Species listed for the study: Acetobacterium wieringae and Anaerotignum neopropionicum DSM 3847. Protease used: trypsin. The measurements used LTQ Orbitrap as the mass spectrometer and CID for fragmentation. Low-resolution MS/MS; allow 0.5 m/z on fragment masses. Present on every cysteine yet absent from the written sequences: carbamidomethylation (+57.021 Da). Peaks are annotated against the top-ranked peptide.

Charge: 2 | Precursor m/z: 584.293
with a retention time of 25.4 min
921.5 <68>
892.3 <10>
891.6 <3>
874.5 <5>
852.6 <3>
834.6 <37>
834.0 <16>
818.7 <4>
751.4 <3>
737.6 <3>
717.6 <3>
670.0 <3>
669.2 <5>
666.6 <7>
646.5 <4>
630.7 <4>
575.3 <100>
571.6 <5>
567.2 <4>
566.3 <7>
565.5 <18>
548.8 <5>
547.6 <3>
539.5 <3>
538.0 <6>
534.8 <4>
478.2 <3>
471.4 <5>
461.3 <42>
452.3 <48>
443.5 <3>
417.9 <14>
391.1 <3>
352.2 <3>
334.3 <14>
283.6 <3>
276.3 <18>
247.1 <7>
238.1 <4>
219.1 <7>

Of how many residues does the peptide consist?
Residues: 10.

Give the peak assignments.
- 219.1: a2
- 247.1: b2
- 276.3: y2
- 334.3: b3
- 391.1: y3
- 417.9: y7^2
- 452.3: y8-18^2
- 461.3: y8^2
- 534.8: y9^2
- 575.3: parent-18^2
- 737.6: y6
- 834.6: y7
- 874.5: b8-18
- 892.3: b8
- 921.5: y8

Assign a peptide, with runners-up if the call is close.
{"VFSPAQFDTR": "99%"}

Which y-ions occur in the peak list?
y2, y3, y6, y7, y8 and y9.

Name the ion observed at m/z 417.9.
The ion y7^2 accounts for m/z 417.9: the last 7 residues (PAQFDTR), charge 2+.

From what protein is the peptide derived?
R-phenyllactate dehydratase subunit alpha (fldB, A0A136WE19, Anaerotignum neopropionicum), residues 397 to 406.

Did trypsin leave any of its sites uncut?
The peptide contains none.